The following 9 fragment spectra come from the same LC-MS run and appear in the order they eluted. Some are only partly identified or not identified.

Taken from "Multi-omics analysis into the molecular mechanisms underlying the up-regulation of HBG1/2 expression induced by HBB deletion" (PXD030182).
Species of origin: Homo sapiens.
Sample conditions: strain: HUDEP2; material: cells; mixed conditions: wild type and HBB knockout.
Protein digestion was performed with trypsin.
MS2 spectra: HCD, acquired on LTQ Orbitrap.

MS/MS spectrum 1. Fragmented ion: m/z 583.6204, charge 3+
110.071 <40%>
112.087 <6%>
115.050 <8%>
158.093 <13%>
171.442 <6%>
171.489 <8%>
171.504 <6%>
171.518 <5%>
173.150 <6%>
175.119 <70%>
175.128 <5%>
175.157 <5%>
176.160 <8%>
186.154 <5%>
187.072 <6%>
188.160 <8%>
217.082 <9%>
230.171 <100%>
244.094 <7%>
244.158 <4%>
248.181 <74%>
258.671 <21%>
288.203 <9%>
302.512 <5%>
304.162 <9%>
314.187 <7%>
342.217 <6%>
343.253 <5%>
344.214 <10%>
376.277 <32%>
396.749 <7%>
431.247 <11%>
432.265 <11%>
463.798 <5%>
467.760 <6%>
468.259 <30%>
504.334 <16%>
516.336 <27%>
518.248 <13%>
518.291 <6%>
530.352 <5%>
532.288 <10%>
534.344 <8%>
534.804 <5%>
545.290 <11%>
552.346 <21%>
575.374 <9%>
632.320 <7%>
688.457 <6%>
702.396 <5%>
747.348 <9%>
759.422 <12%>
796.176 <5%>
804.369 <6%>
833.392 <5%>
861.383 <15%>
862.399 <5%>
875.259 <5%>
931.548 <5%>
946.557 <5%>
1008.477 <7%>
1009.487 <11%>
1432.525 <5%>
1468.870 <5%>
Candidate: [+229.1629]-NSNSDGGEGGEGT[-18.0106]K[+229.1629]
Estimated confidence: medium, 70%
Could also be: [+229.1629]-NSNSDGGEGGE[-18.0106]GTK[+229.1629] (very low, 15%)
The site of the modification is ambiguous.
Taxon: Homo sapiens
Peak labels, taking the likeliest candidate:
110.071 <40%> = unassigned
112.087 <6%> = unassigned
115.050 <8%> = unassigned
158.093 <13%> = unassigned
171.442 <6%> = unassigned
171.489 <8%> = unassigned
171.504 <6%> = unassigned
171.518 <5%> = unassigned
173.150 <6%> = unassigned
175.119 <70%> = unassigned
175.128 <5%> = unassigned
175.157 <5%> = unassigned
176.160 <8%> = unassigned
186.154 <5%> = unassigned
187.072 <6%> = unassigned
188.160 <8%> = unassigned
217.082 <9%> = unassigned
230.171 <100%> = cleaved tag
244.094 <7%> = int. GGE
244.158 <4%> = unassigned
248.181 <74%> = unassigned
258.671 <21%> = y3++
288.203 <9%> = unassigned
302.512 <5%> = unassigned
304.162 <9%> = unassigned
314.187 <7%> = y4-H2O++
342.217 <6%> = unassigned
343.253 <5%> = unassigned
344.214 <10%> = b1
376.277 <32%> = y1
396.749 <7%> = unassigned
431.247 <11%> = b2
432.265 <11%> = unassigned
463.798 <5%> = unassigned
467.760 <6%> = unassigned
468.259 <30%> = unassigned
504.334 <16%> = unassigned
516.336 <27%> = y3
518.248 <13%> = unassigned
518.291 <6%> = unassigned
530.352 <5%> = unassigned
532.288 <10%> = unassigned
534.344 <8%> = unassigned
534.804 <5%> = unassigned
545.290 <11%> = b3
552.346 <21%> = unassigned
575.374 <9%> = unassigned
632.320 <7%> = b4
688.457 <6%> = unassigned
702.396 <5%> = y5
747.348 <9%> = b5
759.422 <12%> = y6
796.176 <5%> = unassigned
804.369 <6%> = b6
833.392 <5%> = unassigned
861.383 <15%> = unassigned
862.399 <5%> = unassigned
875.259 <5%> = unassigned
931.548 <5%> = unassigned
946.557 <5%> = unassigned
1008.477 <7%> = unassigned
1009.487 <11%> = unassigned
1432.525 <5%> = unassigned
1468.870 <5%> = unassigned

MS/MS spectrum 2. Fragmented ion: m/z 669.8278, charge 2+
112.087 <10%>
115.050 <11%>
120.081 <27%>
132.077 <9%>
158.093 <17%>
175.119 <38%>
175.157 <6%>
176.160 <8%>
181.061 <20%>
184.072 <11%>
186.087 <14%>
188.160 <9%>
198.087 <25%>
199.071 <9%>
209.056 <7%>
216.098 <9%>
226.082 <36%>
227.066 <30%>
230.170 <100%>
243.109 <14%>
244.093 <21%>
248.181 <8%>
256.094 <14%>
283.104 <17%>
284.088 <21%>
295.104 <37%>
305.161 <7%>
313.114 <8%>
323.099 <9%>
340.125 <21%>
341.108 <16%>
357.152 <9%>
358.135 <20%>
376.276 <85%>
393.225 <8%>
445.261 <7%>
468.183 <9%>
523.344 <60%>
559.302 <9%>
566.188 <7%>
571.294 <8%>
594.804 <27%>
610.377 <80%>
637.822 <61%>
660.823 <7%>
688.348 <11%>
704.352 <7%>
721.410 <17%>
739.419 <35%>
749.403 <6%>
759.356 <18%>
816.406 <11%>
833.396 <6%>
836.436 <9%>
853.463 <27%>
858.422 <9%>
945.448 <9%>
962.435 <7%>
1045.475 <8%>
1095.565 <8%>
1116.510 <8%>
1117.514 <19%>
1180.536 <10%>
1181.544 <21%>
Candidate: QDGGQNESFK[+229.1629]
Estimated confidence: high, 99%
Could also be: none found
Mods: a TMT 6/10/11-plex tag on K10; Matched intensity: 58%; Taxon: Homo sapiens; Stretches of unproven order: Q1-D2
Peak labels:
112.087 <10%> = unassigned
115.050 <11%> = int. GG
120.081 <27%> = imm F
132.077 <9%> = unassigned
158.093 <17%> = int. GQ-CO
175.119 <38%> = unassigned
175.157 <6%> = unassigned
176.160 <8%> = unassigned
181.061 <20%> = unassigned
184.072 <11%> = unassigned
186.087 <14%> = int. GQ
188.160 <9%> = unassigned
198.087 <25%> = unassigned
199.071 <9%> = unassigned
209.056 <7%> = unassigned
216.098 <9%> = a2
226.082 <36%> = b2-H2O
227.066 <30%> = b2-NH3
230.170 <100%> = cleaved tag
243.109 <14%> = int. QN
244.093 <21%> = b2
248.181 <8%> = unassigned
256.094 <14%> = unassigned
283.104 <17%> = b3-H2O
284.088 <21%> = b3-NH3
295.104 <37%> = unassigned
305.161 <7%> = unassigned
313.114 <8%> = unassigned
323.099 <9%> = unassigned
340.125 <21%> = b4-H2O
341.108 <16%> = b4-NH3
357.152 <9%> = int. GGQN
358.135 <20%> = b4
376.276 <85%> = y1
393.225 <8%> = unassigned
445.261 <7%> = unassigned
468.183 <9%> = b5-H2O
523.344 <60%> = y2
559.302 <9%> = unassigned
566.188 <7%> = unassigned
571.294 <8%> = unassigned
594.804 <27%> = unassigned
610.377 <80%> = y3
637.822 <61%> = unassigned
660.823 <7%> = precursor-H2O++
688.348 <11%> = unassigned
704.352 <7%> = unassigned
721.410 <17%> = y4-H2O
739.419 <35%> = y4
749.403 <6%> = unassigned
759.356 <18%> = unassigned
816.406 <11%> = unassigned
833.396 <6%> = unassigned
836.436 <9%> = y5-NH3
853.463 <27%> = y5
858.422 <9%> = unassigned
945.448 <9%> = unassigned
962.435 <7%> = unassigned
1045.475 <8%> = unassigned
1095.565 <8%> = y8
1116.510 <8%> = unassigned
1117.514 <19%> = unassigned
1180.536 <10%> = unassigned
1181.544 <21%> = unassigned

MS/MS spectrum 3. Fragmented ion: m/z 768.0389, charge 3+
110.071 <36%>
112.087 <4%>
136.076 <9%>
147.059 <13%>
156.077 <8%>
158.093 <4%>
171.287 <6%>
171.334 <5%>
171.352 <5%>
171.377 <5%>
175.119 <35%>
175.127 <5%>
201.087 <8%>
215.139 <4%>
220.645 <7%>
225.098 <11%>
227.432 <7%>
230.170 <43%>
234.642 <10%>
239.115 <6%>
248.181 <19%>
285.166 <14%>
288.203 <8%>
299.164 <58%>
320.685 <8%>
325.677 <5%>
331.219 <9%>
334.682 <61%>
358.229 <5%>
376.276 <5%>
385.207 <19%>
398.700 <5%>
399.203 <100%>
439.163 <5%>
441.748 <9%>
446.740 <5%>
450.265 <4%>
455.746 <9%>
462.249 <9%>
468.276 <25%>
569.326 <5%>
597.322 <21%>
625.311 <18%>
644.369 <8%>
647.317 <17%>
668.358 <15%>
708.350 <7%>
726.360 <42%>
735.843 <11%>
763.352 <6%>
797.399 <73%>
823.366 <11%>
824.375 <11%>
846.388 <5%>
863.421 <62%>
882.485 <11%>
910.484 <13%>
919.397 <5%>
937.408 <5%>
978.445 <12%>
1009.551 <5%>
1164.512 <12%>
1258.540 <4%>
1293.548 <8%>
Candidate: [+229.1629]-THEAEIVEGEN[+0.9840]HTYC[+71.0371]IR
Estimated confidence: fairly high, 90%
Could also be: none found
Taxon: Homo sapiens
Peak labels:
110.071 <36%> = imm H
112.087 <4%> = imm R-NH3
136.076 <9%> = imm Y
147.059 <13%> = unassigned
156.077 <8%> = unassigned
158.093 <4%> = y1-NH3
171.287 <6%> = unassigned
171.334 <5%> = unassigned
171.352 <5%> = unassigned
171.377 <5%> = unassigned
175.119 <35%> = y1
175.127 <5%> = unassigned
201.087 <8%> = int. EA
215.139 <4%> = unassigned
220.645 <7%> = unassigned
225.098 <11%> = unassigned
227.432 <7%> = unassigned
230.170 <43%> = cleaved tag
234.642 <10%> = b2++
239.115 <6%> = int. HT
248.181 <19%> = unassigned
285.166 <14%> = unassigned
288.203 <8%> = y2
299.164 <58%> = b3++
320.685 <8%> = unassigned
325.677 <5%> = b4-H2O++
331.219 <9%> = b1
334.682 <61%> = b4++
358.229 <5%> = unassigned
376.276 <5%> = unassigned
385.207 <19%> = unassigned
398.700 <5%> = unassigned
399.203 <100%> = b5++
439.163 <5%> = int. TYC[+71.0371]
441.748 <9%> = unassigned
446.740 <5%> = b6-H2O++
450.265 <4%> = b2-H2O
455.746 <9%> = b6++
462.249 <9%> = y3
468.276 <25%> = b2
569.326 <5%> = a3
597.322 <21%> = b3
625.311 <18%> = y4
644.369 <8%> = unassigned
647.317 <17%> = unassigned
668.358 <15%> = b4
708.350 <7%> = y5-H2O
726.360 <42%> = y5
735.843 <11%> = unassigned
763.352 <6%> = unassigned
797.399 <73%> = b5
823.366 <11%> = unassigned
824.375 <11%> = unassigned
846.388 <5%> = y6-NH3
863.421 <62%> = y6
882.485 <11%> = a6
910.484 <13%> = b6
919.397 <5%> = unassigned
937.408 <5%> = unassigned
978.445 <12%> = y7
1009.551 <5%> = b7
1164.512 <12%> = y9
1258.540 <4%> = unassigned
1293.548 <8%> = y10

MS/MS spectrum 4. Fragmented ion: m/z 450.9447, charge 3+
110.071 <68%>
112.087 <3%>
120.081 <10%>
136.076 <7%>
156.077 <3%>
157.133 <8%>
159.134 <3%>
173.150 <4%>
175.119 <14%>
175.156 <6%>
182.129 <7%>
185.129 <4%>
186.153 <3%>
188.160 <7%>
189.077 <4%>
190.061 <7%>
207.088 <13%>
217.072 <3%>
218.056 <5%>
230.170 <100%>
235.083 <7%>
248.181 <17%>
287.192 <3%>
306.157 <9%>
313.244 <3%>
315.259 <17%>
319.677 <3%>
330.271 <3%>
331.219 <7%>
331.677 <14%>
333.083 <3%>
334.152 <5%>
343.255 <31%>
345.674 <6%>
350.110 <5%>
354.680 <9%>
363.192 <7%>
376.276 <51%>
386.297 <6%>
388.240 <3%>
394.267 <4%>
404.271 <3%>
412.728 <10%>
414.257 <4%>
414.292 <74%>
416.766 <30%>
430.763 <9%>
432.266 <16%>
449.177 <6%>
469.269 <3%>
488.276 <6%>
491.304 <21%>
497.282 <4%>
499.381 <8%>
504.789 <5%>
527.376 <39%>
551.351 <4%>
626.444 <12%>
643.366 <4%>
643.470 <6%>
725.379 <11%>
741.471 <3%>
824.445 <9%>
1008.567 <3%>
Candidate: [+229.1629]-IAIVN[-17.0265]HDK[+229.1629]
Estimated confidence: medium, 75%
Could also be: none found
Peak labels:
110.071 <68%> = imm H
112.087 <3%> = unassigned
120.081 <10%> = unassigned
136.076 <7%> = unassigned
156.077 <3%> = unassigned
157.133 <8%> = int. AI-CO
159.134 <3%> = unassigned
173.150 <4%> = unassigned
175.119 <14%> = unassigned
175.156 <6%> = unassigned
182.129 <7%> = unassigned
185.129 <4%> = int. AI
186.153 <3%> = unassigned
188.160 <7%> = unassigned
189.077 <4%> = unassigned
190.061 <7%> = unassigned
207.088 <13%> = int. N[-17.0265]H-CO
217.072 <3%> = unassigned
218.056 <5%> = unassigned
230.170 <100%> = cleaved tag
235.083 <7%> = int. N[-17.0265]H
248.181 <17%> = unassigned
287.192 <3%> = unassigned
306.157 <9%> = unassigned
313.244 <3%> = unassigned
315.259 <17%> = a1
319.677 <3%> = unassigned
330.271 <3%> = unassigned
331.219 <7%> = unassigned
331.677 <14%> = unassigned
333.083 <3%> = unassigned
334.152 <5%> = int. VN[-17.0265]H
343.255 <31%> = b1
345.674 <6%> = unassigned
350.110 <5%> = int. N[-17.0265]HD
354.680 <9%> = y4-NH3++
363.192 <7%> = y4++
376.276 <51%> = y1
386.297 <6%> = a2
388.240 <3%> = unassigned
394.267 <4%> = unassigned
404.271 <3%> = unassigned
412.728 <10%> = y5++
414.257 <4%> = unassigned
414.292 <74%> = b2
416.766 <30%> = unassigned
430.763 <9%> = b6++
432.266 <16%> = unassigned
449.177 <6%> = int. VN[-17.0265]HD
469.269 <3%> = y6++
488.276 <6%> = b7++
491.304 <21%> = y2
497.282 <4%> = unassigned
499.381 <8%> = a3
504.789 <5%> = y7++
527.376 <39%> = b3
551.351 <4%> = unassigned
626.444 <12%> = b4
643.366 <4%> = unassigned
643.470 <6%> = unassigned
725.379 <11%> = y4
741.471 <3%> = unassigned
824.445 <9%> = y5
1008.567 <3%> = y7

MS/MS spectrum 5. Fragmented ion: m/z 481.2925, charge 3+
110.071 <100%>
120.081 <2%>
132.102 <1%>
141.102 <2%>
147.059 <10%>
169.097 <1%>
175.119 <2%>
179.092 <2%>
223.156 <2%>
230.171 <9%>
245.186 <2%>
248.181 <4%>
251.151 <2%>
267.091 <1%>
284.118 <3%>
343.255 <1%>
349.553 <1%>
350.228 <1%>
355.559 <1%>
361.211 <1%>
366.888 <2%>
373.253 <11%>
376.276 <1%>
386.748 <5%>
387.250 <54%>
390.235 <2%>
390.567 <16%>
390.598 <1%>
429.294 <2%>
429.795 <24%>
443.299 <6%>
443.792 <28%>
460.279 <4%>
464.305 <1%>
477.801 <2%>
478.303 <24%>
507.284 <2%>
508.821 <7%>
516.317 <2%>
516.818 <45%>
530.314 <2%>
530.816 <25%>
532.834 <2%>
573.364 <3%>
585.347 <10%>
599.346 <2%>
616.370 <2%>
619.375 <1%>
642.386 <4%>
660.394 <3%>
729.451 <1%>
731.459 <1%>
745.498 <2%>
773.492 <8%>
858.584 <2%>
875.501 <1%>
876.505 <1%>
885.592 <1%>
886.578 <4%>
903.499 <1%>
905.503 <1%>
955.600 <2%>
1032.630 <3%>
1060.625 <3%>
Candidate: [+229.1629]-K[+229.1629]GEIC[+71.0371]HLL
Estimated confidence: low, 45%
Could also be: none found
Peak labels:
110.071 <100%> = imm H
120.081 <2%> = unassigned
132.102 <1%> = y1
141.102 <2%> = unassigned
147.059 <10%> = unassigned
169.097 <1%> = unassigned
175.119 <2%> = unassigned
179.092 <2%> = unassigned
223.156 <2%> = int. HL-CO
230.171 <9%> = cleaved tag
245.186 <2%> = y2
248.181 <4%> = unassigned
251.151 <2%> = int. HL
267.091 <1%> = unassigned
284.118 <3%> = unassigned
343.255 <1%> = unassigned
349.553 <1%> = unassigned
350.228 <1%> = unassigned
355.559 <1%> = unassigned
361.211 <1%> = unassigned
366.888 <2%> = unassigned
373.253 <11%> = unassigned
376.276 <1%> = unassigned
386.748 <5%> = unassigned
387.250 <54%> = b3++
390.235 <2%> = unassigned
390.567 <16%> = unassigned
390.598 <1%> = unassigned
429.294 <2%> = unassigned
429.795 <24%> = unassigned
443.299 <6%> = unassigned
443.792 <28%> = b4++
460.279 <4%> = unassigned
464.305 <1%> = unassigned
477.801 <2%> = unassigned
478.303 <24%> = unassigned
507.284 <2%> = unassigned
508.821 <7%> = unassigned
516.317 <2%> = unassigned
516.818 <45%> = unassigned
530.314 <2%> = unassigned
530.816 <25%> = b5++
532.834 <2%> = unassigned
573.364 <3%> = unassigned
585.347 <10%> = unassigned
599.346 <2%> = b6++
616.370 <2%> = unassigned
619.375 <1%> = unassigned
642.386 <4%> = unassigned
660.394 <3%> = unassigned
729.451 <1%> = unassigned
731.459 <1%> = unassigned
745.498 <2%> = a3
773.492 <8%> = b3
858.584 <2%> = a4
875.501 <1%> = unassigned
876.505 <1%> = unassigned
885.592 <1%> = unassigned
886.578 <4%> = b4
903.499 <1%> = unassigned
905.503 <1%> = unassigned
955.600 <2%> = unassigned
1032.630 <3%> = a5
1060.625 <3%> = b5

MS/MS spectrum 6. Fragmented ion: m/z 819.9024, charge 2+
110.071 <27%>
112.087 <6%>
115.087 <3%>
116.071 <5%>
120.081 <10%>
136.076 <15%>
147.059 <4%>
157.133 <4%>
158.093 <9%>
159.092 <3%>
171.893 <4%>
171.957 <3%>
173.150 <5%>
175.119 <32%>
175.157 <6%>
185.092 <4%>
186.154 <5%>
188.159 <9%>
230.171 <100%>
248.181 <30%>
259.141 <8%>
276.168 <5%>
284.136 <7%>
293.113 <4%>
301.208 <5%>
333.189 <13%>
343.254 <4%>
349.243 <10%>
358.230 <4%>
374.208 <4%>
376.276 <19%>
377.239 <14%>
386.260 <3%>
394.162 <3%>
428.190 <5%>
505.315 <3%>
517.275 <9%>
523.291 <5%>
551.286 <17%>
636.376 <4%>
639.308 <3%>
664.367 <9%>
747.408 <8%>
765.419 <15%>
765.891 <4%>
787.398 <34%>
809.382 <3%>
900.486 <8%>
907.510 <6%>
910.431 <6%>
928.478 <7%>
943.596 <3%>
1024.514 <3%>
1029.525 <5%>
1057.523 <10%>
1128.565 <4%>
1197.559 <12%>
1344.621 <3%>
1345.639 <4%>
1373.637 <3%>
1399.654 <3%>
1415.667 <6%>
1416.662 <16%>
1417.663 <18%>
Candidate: [+229.1629]-FC[+71.0371]LTYEASM[+15.9949]TR at M+1
Estimated confidence: fairly high, 90%
Could also be: none found
Peak labels:
110.071 <27%> = unassigned
112.087 <6%> = imm R-NH3
115.087 <3%> = unassigned
116.071 <5%> = unassigned
120.081 <10%> = imm F
136.076 <15%> = imm Y
147.059 <4%> = unassigned
157.133 <4%> = unassigned
158.093 <9%> = y1-NH3
159.092 <3%> = unassigned
171.893 <4%> = unassigned
171.957 <3%> = unassigned
173.150 <5%> = unassigned
175.119 <32%> = y1
175.157 <6%> = unassigned
185.092 <4%> = unassigned
186.154 <5%> = unassigned
188.159 <9%> = unassigned
230.171 <100%> = cleaved tag
248.181 <30%> = unassigned
259.141 <8%> = y2-NH3
276.168 <5%> = y2
284.136 <7%> = unassigned
293.113 <4%> = unassigned
301.208 <5%> = unassigned
333.189 <13%> = unassigned
343.254 <4%> = unassigned
349.243 <10%> = a1
358.230 <4%> = unassigned
374.208 <4%> = unassigned
376.276 <19%> = unassigned
377.239 <14%> = b1
386.260 <3%> = unassigned
394.162 <3%> = int. TYE
428.190 <5%> = y7-H2O++
505.315 <3%> = unassigned
517.275 <9%> = y5-CH4SO
523.291 <5%> = a2
551.286 <17%> = b2
636.376 <4%> = a3
639.308 <3%> = unassigned
664.367 <9%> = b3
747.408 <8%> = b4-H2O
765.419 <15%> = b4
765.891 <4%> = unassigned
787.398 <34%> = precursor-CH4SO++
809.382 <3%> = y7-CH4SO
900.486 <8%> = a5
907.510 <6%> = unassigned
910.431 <6%> = y8-CH4SO
928.478 <7%> = b5
943.596 <3%> = unassigned
1024.514 <3%> = unassigned
1029.525 <5%> = a6
1057.523 <10%> = b6
1128.565 <4%> = b7
1197.559 <12%> = y10-CH4SO
1344.621 <3%> = b9-H2O
1345.639 <4%> = unassigned
1373.637 <3%> = unassigned
1399.654 <3%> = unassigned
1415.667 <6%> = unassigned
1416.662 <16%> = unassigned
1417.663 <18%> = unassigned

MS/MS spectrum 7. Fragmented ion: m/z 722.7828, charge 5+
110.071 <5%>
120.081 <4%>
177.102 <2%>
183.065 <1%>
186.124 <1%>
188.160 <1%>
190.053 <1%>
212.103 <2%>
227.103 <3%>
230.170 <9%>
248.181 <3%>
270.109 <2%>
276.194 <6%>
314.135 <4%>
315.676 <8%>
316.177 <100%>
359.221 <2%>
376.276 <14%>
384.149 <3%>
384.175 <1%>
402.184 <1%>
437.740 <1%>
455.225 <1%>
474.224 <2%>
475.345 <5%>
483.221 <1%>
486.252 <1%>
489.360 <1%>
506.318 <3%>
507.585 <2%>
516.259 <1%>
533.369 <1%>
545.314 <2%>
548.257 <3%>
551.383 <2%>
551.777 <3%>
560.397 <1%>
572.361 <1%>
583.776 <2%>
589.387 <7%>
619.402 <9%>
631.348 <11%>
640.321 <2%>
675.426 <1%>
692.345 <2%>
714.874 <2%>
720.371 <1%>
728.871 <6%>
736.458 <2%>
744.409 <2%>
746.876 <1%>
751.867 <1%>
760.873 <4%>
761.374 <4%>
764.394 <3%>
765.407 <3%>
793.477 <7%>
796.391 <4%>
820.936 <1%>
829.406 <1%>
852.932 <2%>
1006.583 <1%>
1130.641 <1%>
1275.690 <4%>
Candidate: [+229.1629]-SSMITSLEGLGTDNVFSLHEDNHYRISK[+229.1629] at M+1
Estimated confidence: low, 55%
Could also be: [+229.1629]-NK[+229.1629]DSGSDTASAIIPSTTPSVDSDDESVVK[+229.1629] (very low, 15%)
Different peptides fit this precursor.
Peak labels, taking the likeliest candidate:
110.071 <5%> = imm H
120.081 <4%> = imm F
177.102 <2%> = unassigned
183.065 <1%> = unassigned
186.124 <1%> = unassigned
188.160 <1%> = unassigned
190.053 <1%> = unassigned
212.103 <2%> = unassigned
227.103 <3%> = unassigned
230.170 <9%> = cleaved tag
248.181 <3%> = unassigned
270.109 <2%> = unassigned
276.194 <6%> = unassigned
314.135 <4%> = unassigned
315.676 <8%> = unassigned
316.177 <100%> = unassigned
359.221 <2%> = unassigned
376.276 <14%> = y1
384.149 <3%> = unassigned
384.175 <1%> = unassigned
402.184 <1%> = unassigned
437.740 <1%> = unassigned
455.225 <1%> = unassigned
474.224 <2%> = unassigned
475.345 <5%> = unassigned
483.221 <1%> = unassigned
486.252 <1%> = unassigned
489.360 <1%> = unassigned
506.318 <3%> = unassigned
507.585 <2%> = unassigned
516.259 <1%> = unassigned
533.369 <1%> = unassigned
545.314 <2%> = unassigned
548.257 <3%> = unassigned
551.383 <2%> = unassigned
551.777 <3%> = unassigned
560.397 <1%> = unassigned
572.361 <1%> = unassigned
583.776 <2%> = unassigned
589.387 <7%> = unassigned
619.402 <9%> = unassigned
631.348 <11%> = y8++
640.321 <2%> = unassigned
675.426 <1%> = unassigned
692.345 <2%> = unassigned
714.874 <2%> = unassigned
720.371 <1%> = unassigned
728.871 <6%> = unassigned
736.458 <2%> = unassigned
744.409 <2%> = unassigned
746.876 <1%> = unassigned
751.867 <1%> = unassigned
760.873 <4%> = unassigned
761.374 <4%> = unassigned
764.394 <3%> = y10++
765.407 <3%> = unassigned
793.477 <7%> = unassigned
796.391 <4%> = unassigned
820.936 <1%> = y11++
829.406 <1%> = unassigned
852.932 <2%> = unassigned
1006.583 <1%> = unassigned
1130.641 <1%> = unassigned
1275.690 <4%> = unassigned

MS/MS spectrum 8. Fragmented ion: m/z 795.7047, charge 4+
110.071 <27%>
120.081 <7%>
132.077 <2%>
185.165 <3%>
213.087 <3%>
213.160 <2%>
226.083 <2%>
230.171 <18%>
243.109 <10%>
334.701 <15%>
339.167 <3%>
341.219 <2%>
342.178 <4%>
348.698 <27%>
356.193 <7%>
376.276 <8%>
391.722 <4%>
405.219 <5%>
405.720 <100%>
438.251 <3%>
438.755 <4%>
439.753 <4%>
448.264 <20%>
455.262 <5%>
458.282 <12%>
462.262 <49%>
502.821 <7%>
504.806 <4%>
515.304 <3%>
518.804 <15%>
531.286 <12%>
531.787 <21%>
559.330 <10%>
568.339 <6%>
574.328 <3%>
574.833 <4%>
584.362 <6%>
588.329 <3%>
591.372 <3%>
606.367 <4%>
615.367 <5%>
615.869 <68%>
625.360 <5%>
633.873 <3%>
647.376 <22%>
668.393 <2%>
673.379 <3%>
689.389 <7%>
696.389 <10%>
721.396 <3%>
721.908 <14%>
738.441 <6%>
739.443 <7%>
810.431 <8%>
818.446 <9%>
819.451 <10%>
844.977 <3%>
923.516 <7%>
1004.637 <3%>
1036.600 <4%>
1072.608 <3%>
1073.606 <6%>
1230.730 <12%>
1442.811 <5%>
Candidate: [+229.1629]-IDTHNIIVNQLVFPDPEK[+229.1629]PC[+71.0371]K[+229.1629] at M+1
Estimated confidence: fairly high, 90%
Could also be: none found
Taxon: Homo sapiens
Peak labels:
110.071 <27%> = imm H
120.081 <7%> = imm F
132.077 <2%> = unassigned
185.165 <3%> = int. IV-CO
213.087 <3%> = int. PD
213.160 <2%> = int. IV
226.083 <2%> = unassigned
230.171 <18%> = cleaved tag
243.109 <10%> = int. NQ
334.701 <15%> = unassigned
339.167 <3%> = unassigned
341.219 <2%> = int. NII
342.178 <4%> = int. VNQ
348.698 <27%> = b4++
356.193 <7%> = int. NQL
376.276 <8%> = y1
391.722 <4%> = unassigned
405.219 <5%> = unassigned
405.720 <100%> = b5++
438.251 <3%> = unassigned
438.755 <4%> = unassigned
439.753 <4%> = unassigned
448.264 <20%> = unassigned
455.262 <5%> = int. IVNQ
458.282 <12%> = b2
462.262 <49%> = b6++
502.821 <7%> = y4++
504.806 <4%> = unassigned
515.304 <3%> = unassigned
518.804 <15%> = b7++
531.286 <12%> = unassigned
531.787 <21%> = unassigned
559.330 <10%> = b3
568.339 <6%> = b8++
574.328 <3%> = unassigned
574.833 <4%> = unassigned
584.362 <6%> = int. PEK[+229.1629]
588.329 <3%> = unassigned
591.372 <3%> = unassigned
606.367 <4%> = unassigned
615.367 <5%> = unassigned
615.869 <68%> = y6++
625.360 <5%> = b9++
633.873 <3%> = unassigned
647.376 <22%> = y3
668.393 <2%> = a4
673.379 <3%> = y7++
689.389 <7%> = b10++
696.389 <10%> = b4
721.396 <3%> = unassigned
721.908 <14%> = y8++
738.441 <6%> = unassigned
739.443 <7%> = unassigned
810.431 <8%> = b5
818.446 <9%> = unassigned
819.451 <10%> = unassigned
844.977 <3%> = y10++
923.516 <7%> = b6
1004.637 <3%> = y4
1036.600 <4%> = b7
1072.608 <3%> = unassigned
1073.606 <6%> = unassigned
1230.730 <12%> = y6
1442.811 <5%> = y8

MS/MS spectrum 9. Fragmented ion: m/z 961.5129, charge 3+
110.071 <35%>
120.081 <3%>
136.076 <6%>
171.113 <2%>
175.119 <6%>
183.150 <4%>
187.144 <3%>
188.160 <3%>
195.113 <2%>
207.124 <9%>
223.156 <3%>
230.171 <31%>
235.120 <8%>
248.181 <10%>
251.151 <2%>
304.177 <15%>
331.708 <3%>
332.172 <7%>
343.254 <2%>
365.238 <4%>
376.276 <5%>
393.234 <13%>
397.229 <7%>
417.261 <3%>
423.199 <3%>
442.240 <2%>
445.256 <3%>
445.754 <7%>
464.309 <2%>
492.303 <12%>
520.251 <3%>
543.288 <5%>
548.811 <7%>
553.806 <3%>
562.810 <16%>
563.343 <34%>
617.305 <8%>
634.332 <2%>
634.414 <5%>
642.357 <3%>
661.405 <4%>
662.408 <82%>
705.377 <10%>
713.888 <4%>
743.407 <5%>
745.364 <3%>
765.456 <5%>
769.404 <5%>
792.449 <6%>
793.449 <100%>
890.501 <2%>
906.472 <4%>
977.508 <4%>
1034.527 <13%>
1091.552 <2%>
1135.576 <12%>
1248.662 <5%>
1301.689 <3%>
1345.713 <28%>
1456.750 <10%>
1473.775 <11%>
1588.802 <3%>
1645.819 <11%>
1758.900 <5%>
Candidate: [+229.1629]-YVAVMPPHIGDQPLTGAYTVTLD[-18.0106]GR
Estimated confidence: medium, 70%
Could also be: [+229.1629]-YVAVMPPHIGDQPLTGAYTVT[-18.0106]LDGR (very low, 15%)
The site of the modification is ambiguous.
Taxon: Homo sapiens
Peak labels, taking the likeliest candidate:
110.071 <35%> = imm H
120.081 <3%> = unassigned
136.076 <6%> = imm Y
171.113 <2%> = int. VA
175.119 <6%> = y1
183.150 <4%> = unassigned
187.144 <3%> = unassigned
188.160 <3%> = unassigned
195.113 <2%> = int. PP
207.124 <9%> = int. PH-CO
223.156 <3%> = int. HI-CO
230.171 <31%> = cleaved tag
235.120 <8%> = int. PH
248.181 <10%> = unassigned
251.151 <2%> = int. HI
304.177 <15%> = unassigned
331.708 <3%> = unassigned
332.172 <7%> = int. PPH
343.254 <2%> = unassigned
365.238 <4%> = a1
376.276 <5%> = unassigned
393.234 <13%> = b1
397.229 <7%> = unassigned
417.261 <3%> = unassigned
423.199 <3%> = int. HIGD
442.240 <2%> = y4
445.256 <3%> = int. PPHI
445.754 <7%> = unassigned
464.309 <2%> = a2
492.303 <12%> = b2
520.251 <3%> = int. PHIGD
543.288 <5%> = y5
548.811 <7%> = unassigned
553.806 <3%> = b8-H2O++
562.810 <16%> = b8++
563.343 <34%> = b3
617.305 <8%> = int. PPHIGD
634.332 <2%> = unassigned
634.414 <5%> = a4
642.357 <3%> = y6
661.405 <4%> = unassigned
662.408 <82%> = b4
705.377 <10%> = b11++
713.888 <4%> = unassigned
743.407 <5%> = y7
745.364 <3%> = unassigned
765.456 <5%> = a5
769.404 <5%> = b12++
792.449 <6%> = unassigned
793.449 <100%> = b5
890.501 <2%> = b6
906.472 <4%> = y8
977.508 <4%> = y9
1034.527 <13%> = y10
1091.552 <2%> = unassigned
1135.576 <12%> = y11
1248.662 <5%> = y12
1301.689 <3%> = unassigned
1345.713 <28%> = y13
1456.750 <10%> = y14-NH3
1473.775 <11%> = y14
1588.802 <3%> = y15
1645.819 <11%> = y16
1758.900 <5%> = y17